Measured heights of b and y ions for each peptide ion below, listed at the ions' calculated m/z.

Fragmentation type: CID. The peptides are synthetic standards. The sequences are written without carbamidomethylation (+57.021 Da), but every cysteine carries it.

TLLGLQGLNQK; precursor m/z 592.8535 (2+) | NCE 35
* 215.139 | 172 b2
* 275.171 | 35 y2
* 280.164 | 1 y5²⁺
* 328.223 | 99 b3
* 344.193 | 3 y6²⁺
* 385.245 | 55 b4
* 389.214 | 428 y3
* 400.735 | 9 y7²⁺
* 429.246 | 4 y8²⁺
* 485.788 | 999 y9²⁺
* 498.329 | 163 b5
* 502.298 | 43 y4
* 542.330 | 34 y10²⁺
* 559.320 | 420 y5
* 626.387 | 145 b6
* 683.409 | 36 b7
* 687.378 | 363 y6
* 796.493 | 255 b8
* 800.462 | 114 y7
* 857.484 | 560 y8
* 910.536 | 59 b9
* 970.568 | 368 y9
* 1038.594 | 56 b10
* 1083.652 | 1 y10

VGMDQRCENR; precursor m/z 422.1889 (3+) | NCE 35
* 145.085 | 1 y2²⁺
* 157.097 | 51 b2
* 175.119 | 8 y1
* 288.138 | 12 b3
* 289.162 | 41 y2
* 344.166 | 26 b6²⁺
* 367.672 | 22 y5²⁺
* 403.165 | 154 b4
* 418.204 | 1 y3
* 424.181 | 1 b7²⁺
* 431.701 | 463 y6²⁺
* 489.215 | 172 y7²⁺
* 531.223 | 8 b5
* 554.735 | 698 y8²⁺
* 578.235 | 14 y4
* 583.245 | 999 y9²⁺
* 687.324 | 2 b6
* 847.355 | 1 b7
* 976.398 | 1 b8

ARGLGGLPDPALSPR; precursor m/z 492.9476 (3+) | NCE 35
* 143.087 | 1 b3²⁺
* 175.119 | 4 y1
* 228.140 | 3 b5²⁺
* 228.146 | 3 b2
* 236.648 | 1 y4²⁺
* 256.651 | 2 b6²⁺
* 272.166 | 16 y5²⁺
* 272.172 | 16 y2
* 285.167 | 2 b3
* 313.193 | 55 b7²⁺
* 320.692 | 314 y6²⁺
* 359.204 | 66 y3
* 361.719 | 25 b8²⁺
* 398.251 | 5 b4
* 419.233 | 140 b9²⁺
* 426.732 | 999 y8²⁺
* 455.272 | 9 b5
* 467.759 | 36 b10²⁺
* 472.288 | 82 y4
* 483.274 | 42 y9²⁺
* 503.277 | 70 b11²⁺
* 512.294 | 14 b6
* 540.296 | 6 y11²⁺
* 543.325 | 18 y5
* 559.819 | 123 b12²⁺
* 596.838 | 1 y12²⁺
* 603.336 | 21 b13²⁺
* 625.349 | 470 y13²⁺
* 625.378 | 470 b7
* 640.378 | 151 y6
* 651.862 | 3 b14²⁺
* 703.399 | 4 y14²⁺
* 722.431 | 2 b8
* 755.405 | 25 y7
* 837.458 | 114 b9
* 852.457 | 66 y8
* 1005.548 | 2 b11